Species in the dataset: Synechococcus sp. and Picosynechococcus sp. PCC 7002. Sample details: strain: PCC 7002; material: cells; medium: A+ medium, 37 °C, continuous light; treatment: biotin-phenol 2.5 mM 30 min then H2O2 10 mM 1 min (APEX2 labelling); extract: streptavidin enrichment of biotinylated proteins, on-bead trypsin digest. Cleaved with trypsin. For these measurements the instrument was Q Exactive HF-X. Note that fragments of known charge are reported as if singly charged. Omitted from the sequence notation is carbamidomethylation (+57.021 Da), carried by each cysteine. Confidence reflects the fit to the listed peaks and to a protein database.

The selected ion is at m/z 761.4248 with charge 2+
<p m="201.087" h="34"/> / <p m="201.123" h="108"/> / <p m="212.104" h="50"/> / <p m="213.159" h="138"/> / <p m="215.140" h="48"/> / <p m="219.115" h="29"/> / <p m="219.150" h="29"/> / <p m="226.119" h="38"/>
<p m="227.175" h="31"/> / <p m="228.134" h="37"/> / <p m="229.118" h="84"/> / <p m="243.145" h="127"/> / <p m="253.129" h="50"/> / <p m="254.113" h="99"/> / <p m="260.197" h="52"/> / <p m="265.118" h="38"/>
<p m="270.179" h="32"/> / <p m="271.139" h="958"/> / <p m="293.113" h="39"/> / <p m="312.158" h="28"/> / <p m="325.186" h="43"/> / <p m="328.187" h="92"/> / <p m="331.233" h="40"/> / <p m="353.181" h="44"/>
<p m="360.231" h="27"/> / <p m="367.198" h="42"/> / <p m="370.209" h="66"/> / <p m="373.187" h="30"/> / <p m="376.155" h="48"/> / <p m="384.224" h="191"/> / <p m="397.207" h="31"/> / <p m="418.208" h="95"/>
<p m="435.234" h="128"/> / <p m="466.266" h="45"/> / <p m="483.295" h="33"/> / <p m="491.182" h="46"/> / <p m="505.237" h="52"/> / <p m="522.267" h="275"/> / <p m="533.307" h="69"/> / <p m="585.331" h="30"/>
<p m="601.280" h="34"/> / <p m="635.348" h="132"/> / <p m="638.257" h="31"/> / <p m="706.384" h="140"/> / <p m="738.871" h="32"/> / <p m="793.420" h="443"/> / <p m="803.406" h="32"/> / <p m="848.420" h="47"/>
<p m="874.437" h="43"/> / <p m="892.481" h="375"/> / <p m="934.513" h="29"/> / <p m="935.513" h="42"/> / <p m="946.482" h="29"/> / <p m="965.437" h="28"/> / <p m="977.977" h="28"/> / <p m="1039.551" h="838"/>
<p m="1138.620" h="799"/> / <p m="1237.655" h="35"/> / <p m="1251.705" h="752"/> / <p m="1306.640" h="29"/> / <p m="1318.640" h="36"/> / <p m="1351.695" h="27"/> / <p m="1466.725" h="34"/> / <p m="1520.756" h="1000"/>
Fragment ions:
IS internal 201.12
VI internal 213.16
a3 243.15
b3-H2O 253.13
b3-NH3 254.11
GVI internal 270.18
b3 271.14
b4-NH3 367.20
b4 384.22
y7^2 397.21
y3-NH3 418.21
y3 435.23
b5-NH3 466.27
b5 483.30
y4-NH3 505.24
y4 522.27
y5 635.35
y6 706.38
y7 793.42
y8 892.48
y9 1039.55
y10 1138.62
y11 1251.71
Putative IDs:
1. NGVIVFVSAISPYR [99%]
Chemical formula: C71H112N18O19 | Theoretical neutral mass: 1520.8351 Da | Mass error: -0.0 ppm | Protein: Adenylyl-sulfate kinase (cysC, B1XN05) | Location: 76-89 | Precursor neutral mass: 1520.835 Da | Order not fixed by the main ion series: N1-V3, P12-R14